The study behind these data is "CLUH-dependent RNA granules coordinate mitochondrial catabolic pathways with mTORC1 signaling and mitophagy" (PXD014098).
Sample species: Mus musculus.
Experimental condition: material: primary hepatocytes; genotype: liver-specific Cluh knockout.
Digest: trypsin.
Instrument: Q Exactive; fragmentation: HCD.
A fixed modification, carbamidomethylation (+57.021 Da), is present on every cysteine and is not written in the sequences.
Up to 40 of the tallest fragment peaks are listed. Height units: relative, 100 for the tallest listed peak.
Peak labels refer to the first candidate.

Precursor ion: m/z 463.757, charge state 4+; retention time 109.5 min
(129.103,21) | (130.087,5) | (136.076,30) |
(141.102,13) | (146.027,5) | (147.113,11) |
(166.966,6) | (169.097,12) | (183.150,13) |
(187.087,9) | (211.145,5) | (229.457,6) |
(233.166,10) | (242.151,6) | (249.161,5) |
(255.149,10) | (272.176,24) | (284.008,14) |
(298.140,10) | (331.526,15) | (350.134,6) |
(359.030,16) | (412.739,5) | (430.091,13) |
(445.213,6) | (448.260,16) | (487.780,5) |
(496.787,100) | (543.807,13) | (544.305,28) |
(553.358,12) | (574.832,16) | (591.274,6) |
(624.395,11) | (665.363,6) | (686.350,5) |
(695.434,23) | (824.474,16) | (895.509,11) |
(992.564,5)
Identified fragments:
147.113	y1 +K
553.358	y4 +HRL
624.395	y5 +A
695.434	y6 +A
824.474	y7 +Q(+0.98)
412.739	y7++
895.509	y8 +A
448.260	y8++
992.564	y9 +P
496.787	y9++
331.526	y9+++
574.832	y11++ +GV
350.134	b3 +EGY
591.274	b5 +LQ
129.103	y1-H2O
130.087	y1-NH3
445.213	b4-H2O
686.350	b6-H2O
141.102	internal PA-CO
169.097	internal PA
242.151	internal LQ
298.140	internal PAQ(+0.98)
136.076	imm Y
Sequences that fit:
1) EGYLQIGVPAQ(+0.98)AAHRLK, probability 99%
Modified residues: deamidation on Q11
Chemical formula: C83H134N24O24
Theoretical neutral mass: 1851.0003 Da
Explained intensity: 66%
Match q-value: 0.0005
Neutral mass: 1850.999 Da